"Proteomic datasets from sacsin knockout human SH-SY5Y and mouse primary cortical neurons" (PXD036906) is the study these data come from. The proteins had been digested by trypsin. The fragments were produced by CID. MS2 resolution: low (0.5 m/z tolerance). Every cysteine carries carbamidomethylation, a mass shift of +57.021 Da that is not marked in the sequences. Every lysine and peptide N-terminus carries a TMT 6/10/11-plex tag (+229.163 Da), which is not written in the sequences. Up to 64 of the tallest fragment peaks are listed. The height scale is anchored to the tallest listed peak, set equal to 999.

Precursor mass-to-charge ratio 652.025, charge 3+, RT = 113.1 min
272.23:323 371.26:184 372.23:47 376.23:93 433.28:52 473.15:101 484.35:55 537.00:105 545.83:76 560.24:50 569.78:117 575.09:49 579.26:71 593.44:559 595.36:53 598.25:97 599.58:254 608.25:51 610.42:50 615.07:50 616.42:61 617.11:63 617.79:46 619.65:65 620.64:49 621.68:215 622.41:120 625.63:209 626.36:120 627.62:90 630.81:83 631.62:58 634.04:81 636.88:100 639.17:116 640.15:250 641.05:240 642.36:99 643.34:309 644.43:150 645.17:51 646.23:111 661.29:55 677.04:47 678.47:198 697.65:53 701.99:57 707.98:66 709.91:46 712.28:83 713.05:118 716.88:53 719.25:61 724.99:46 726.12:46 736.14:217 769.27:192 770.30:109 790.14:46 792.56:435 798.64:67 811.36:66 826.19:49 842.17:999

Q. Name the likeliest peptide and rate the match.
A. LDWGNEQLGLDLVPR
Confidence in the match: 99%
Alternative assignments: none in contention

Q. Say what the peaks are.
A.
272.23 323 y2
371.26 184 y3
372.23 47 y3 isotope
376.23 93 none
433.28 52 none
473.15 101 none
484.35 55 y4
537.00 105 b7 2+
545.83 76 none
560.24 50 none
569.78 117 none
575.09 49 none
579.26 71 none
593.44 559 b8 2+
595.36 53 none
598.25 97 none
599.58 254 none
608.25 51 none
610.42 50 none
615.07 50 none
616.42 61 a3
617.11 63 none
617.79 46 none
619.65 65 none
620.64 49 none
621.68 215 none
622.41 120 none
625.63 209 none
626.36 120 b3-H2O
627.62 90 y11 2+
630.81 83 none
631.62 58 none
634.04 81 none
636.88 100 none
639.17 116 none
640.15 250 none
641.05 240 none
642.36 99 none
643.34 309 none
644.43 150 none
645.17 51 none
646.23 111 p-H2O 3+
661.29 55 none
677.04 47 none
678.47 198 b10 2+
697.65 53 none
701.99 57 none
707.98 66 none
709.91 46 none
712.28 83 none
713.05 118 none
716.88 53 none
719.25 61 none
724.99 46 none
726.12 46 none
736.14 217 b11 2+
769.27 192 none
770.30 109 none
790.14 46 none
792.56 435 b12 2+
798.64 67 none
811.36 66 none
826.19 49 none
842.17 999 b13 2+